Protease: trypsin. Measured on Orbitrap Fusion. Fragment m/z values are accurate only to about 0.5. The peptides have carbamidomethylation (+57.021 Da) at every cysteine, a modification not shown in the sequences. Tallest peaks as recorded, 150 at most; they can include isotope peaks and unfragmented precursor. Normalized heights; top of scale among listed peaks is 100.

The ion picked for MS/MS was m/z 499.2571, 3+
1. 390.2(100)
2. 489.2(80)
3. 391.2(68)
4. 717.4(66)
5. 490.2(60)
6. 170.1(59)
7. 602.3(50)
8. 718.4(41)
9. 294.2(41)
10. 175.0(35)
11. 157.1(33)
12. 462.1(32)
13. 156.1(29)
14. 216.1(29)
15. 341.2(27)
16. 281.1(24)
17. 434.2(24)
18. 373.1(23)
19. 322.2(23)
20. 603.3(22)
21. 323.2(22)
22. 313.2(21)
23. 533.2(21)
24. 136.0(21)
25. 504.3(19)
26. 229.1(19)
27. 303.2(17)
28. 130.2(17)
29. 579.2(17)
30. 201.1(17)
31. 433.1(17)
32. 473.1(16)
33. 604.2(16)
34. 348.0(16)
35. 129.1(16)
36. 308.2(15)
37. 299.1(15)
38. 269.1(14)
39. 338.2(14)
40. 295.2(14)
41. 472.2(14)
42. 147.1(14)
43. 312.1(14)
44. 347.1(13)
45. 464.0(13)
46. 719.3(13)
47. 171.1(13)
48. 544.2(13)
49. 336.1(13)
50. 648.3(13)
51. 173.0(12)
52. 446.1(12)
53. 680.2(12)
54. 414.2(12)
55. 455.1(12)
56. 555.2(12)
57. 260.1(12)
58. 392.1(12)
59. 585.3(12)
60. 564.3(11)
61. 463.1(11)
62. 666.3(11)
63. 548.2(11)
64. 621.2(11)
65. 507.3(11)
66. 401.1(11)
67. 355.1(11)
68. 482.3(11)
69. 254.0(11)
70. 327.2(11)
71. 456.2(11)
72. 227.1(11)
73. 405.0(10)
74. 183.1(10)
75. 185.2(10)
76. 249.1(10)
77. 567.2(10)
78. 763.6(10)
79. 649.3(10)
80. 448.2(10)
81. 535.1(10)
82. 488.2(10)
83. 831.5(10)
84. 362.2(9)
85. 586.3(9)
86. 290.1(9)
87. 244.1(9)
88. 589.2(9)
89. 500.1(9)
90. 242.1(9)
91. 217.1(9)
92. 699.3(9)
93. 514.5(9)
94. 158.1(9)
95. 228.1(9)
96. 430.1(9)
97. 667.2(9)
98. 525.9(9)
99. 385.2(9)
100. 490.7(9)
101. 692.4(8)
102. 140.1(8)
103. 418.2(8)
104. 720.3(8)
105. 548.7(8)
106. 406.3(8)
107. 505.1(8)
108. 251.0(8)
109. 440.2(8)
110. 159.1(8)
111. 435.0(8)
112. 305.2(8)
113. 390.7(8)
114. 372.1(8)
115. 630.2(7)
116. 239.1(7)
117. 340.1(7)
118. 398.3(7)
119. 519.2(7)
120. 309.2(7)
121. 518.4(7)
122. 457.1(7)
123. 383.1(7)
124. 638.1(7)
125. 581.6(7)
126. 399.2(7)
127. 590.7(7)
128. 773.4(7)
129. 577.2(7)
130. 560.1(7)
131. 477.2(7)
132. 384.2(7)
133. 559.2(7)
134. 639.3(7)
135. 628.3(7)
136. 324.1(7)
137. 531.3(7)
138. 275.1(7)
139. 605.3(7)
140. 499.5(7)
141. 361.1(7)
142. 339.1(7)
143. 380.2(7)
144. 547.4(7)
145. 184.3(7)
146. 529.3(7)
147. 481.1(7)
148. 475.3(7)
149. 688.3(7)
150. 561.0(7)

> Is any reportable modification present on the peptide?
No.

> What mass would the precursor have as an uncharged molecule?
1494.749 Da, found by subtracting 1.00728 from the m/z and multiplying the difference by 3.

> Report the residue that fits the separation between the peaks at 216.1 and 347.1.
The observed gap, 131.0, agrees with the residue mass of methionine (M), 131.0.

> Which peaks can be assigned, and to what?
175.0 is y1 +R; 303.2 is y2 +Q; 390.2 is y3 +S; 489.2 is y4 +V; 602.3 is y5 +L; 717.4 is y6 +D; 216.1 is b2 +SQ; 347.1 is b3 +M; 666.3 is b6 +FTA; 504.3 is b9²⁺ +LDL; 157.1 is y1-H2O; 472.2 is y4-NH3; 585.3 is y5-NH3; 477.2 is b4-NH3; 577.2 is b5-H2O; 603.3 is y5 iso1

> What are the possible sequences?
{"SQMFTALDLVSQR": 0.99}

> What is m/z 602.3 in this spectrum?
It is y5 at m/z 602.3: the last 5 residues (LVSQR), charge 1+.

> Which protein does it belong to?
Succinyl-CoA synthetase (ADP-forming) beta subunit (Tery_2750, Q110Z1), residues 313 to 325.

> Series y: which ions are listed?
y1, y2, y3, y4, y5 and y6.

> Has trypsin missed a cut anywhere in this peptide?
There are none.